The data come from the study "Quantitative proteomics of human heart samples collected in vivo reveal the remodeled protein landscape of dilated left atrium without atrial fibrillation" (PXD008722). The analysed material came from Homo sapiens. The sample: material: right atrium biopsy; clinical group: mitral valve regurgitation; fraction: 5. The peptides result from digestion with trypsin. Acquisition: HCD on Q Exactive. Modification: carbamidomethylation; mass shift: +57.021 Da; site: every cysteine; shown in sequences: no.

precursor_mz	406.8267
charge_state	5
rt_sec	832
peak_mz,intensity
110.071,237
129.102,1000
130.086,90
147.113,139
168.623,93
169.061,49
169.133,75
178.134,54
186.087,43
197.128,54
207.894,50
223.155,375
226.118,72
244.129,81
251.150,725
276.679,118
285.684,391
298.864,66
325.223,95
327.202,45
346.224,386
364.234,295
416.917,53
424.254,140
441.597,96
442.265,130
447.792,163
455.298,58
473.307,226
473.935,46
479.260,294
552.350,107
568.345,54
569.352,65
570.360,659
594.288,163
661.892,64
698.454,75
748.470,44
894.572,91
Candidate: HLLDDNGQDKPVKPPTKK - 99%
Modified residues: none | Formula: C89H148N26O28 | Theoretical neutral mass: 2029.0956 Da | Mass error: +0.7 ppm | Matched intensity: 91% | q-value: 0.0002 | Protein: Calpastatin (CAST, P20810) | Species: Homo sapiens | Residues whose order the peaks leave open: H1-L2, G7-Q8, D9-K10, P11-V12, P15-K17
Labelled peaks:
110.07,imm(H)
129.10,y1-H2O
130.09,y1-NH3
147.11,y1
169.13,int. PV-CO
186.09,int. GQ
197.13,int. PV
223.16,a2
244.13,int. DK
251.15,b2
276.68,y5-H2O(2+)
285.68,y5(2+)
298.86,y8(3+)
325.22,int. KPV
327.20,int. PTK
346.22,b3-H2O
364.23,b3
424.25,int. KPPT
441.60,y12(3+)
447.79,y8(2+)
455.30,y4-H2O
473.31,y4
479.26,b4
552.35,y5-H2O
569.35,y10(2+)
570.36,y5
594.29,b5
661.89,y12(2+)
698.45,y6
894.57,y8